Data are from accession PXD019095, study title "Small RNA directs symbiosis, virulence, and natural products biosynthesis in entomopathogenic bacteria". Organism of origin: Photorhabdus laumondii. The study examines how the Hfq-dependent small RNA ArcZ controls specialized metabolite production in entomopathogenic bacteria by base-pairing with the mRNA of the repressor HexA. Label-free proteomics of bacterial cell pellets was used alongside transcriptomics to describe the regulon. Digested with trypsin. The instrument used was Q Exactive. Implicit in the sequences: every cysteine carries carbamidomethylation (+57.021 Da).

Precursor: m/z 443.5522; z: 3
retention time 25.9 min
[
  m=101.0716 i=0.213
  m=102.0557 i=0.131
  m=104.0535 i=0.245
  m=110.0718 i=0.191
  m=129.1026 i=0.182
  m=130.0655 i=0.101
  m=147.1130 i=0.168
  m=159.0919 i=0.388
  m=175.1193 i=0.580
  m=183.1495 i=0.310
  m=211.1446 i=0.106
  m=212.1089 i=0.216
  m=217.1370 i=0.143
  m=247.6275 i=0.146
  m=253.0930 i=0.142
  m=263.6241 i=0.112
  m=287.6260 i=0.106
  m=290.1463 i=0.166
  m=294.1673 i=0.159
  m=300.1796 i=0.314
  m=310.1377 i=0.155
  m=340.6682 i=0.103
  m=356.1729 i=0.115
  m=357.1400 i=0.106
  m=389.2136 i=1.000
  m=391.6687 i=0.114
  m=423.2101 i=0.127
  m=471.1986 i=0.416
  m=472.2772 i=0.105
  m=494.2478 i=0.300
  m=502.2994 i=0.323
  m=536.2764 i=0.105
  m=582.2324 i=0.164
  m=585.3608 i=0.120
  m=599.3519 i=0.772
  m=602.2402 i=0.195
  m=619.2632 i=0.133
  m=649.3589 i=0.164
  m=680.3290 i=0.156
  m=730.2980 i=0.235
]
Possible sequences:
1. AFHDMQPIVDR (confidence 99%)
Modified residues: none | Monoisotopic mass: 1327.6343 Da | Precursor error: +0.3 ppm | Intensity explained: 60% | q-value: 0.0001 | Protein's organism: Photorhabdus laumondii | Neutral mass: 1327.635 Da
Annotation:
mz,ion
101.0716,Imm-Q
104.0535,Imm-M
110.0718,Imm-H
175.1193,y1
183.1495,int PI-28
211.1446,int PI
253.0930,int HD
290.1463,y2
300.1796,y5^2
356.1729,b3
357.1400,b6-17^2
389.2136,y3
471.1986,b4
502.2994,y4
599.3519,y5
602.2402,b5
730.2980,b6
Likely co-fragmented peptide: RHEAWLM(ox)LEK/3 at m/z 443.56, with y1 147.1130, b2 294.1673, b3 423.2101, b4 494.2478, y4 536.2764, y5 649.3589, b5 680.3290